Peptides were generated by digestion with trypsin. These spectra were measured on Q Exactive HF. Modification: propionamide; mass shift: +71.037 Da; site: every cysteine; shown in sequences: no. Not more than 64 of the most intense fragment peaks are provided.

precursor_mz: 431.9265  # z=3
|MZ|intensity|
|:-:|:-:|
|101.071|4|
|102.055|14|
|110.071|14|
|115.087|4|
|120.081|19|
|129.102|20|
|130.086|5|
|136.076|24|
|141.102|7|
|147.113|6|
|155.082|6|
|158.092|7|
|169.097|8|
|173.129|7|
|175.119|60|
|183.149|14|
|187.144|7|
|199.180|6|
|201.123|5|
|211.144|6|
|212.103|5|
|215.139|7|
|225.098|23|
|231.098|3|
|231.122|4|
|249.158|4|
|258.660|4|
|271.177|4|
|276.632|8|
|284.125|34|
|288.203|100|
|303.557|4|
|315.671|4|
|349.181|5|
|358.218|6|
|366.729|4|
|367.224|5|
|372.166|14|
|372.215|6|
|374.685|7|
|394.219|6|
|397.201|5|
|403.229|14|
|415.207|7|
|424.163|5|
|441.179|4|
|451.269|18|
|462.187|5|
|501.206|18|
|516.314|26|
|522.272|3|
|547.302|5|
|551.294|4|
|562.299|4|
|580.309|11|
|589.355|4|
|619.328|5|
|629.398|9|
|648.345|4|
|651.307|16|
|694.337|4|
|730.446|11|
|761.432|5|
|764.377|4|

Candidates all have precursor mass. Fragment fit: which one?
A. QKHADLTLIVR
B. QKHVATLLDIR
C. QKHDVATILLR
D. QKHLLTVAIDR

Best fit: B
Counting the matched b and y ions gives 2 for A, 8 for B, 3 for C and 3 for D.

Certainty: 99%
Ions assigned: 101.071 is a1; 110.071 is Imm-H; 120.081 is b2-H2O(2+); 158.092 is y1-NH3; 175.119 is y1; 187.144 is int(TL-CO); 215.139 is int(TL); 258.660 is y4(2+); 271.177 is y2-NH3; 288.203 is y2; 394.219 is b3; 403.229 is y3; 516.314 is y4; 547.302 is b5-NH3; 629.398 is y5; 648.345 is b6-NH3; 730.446 is y6; 761.432 is b7-NH3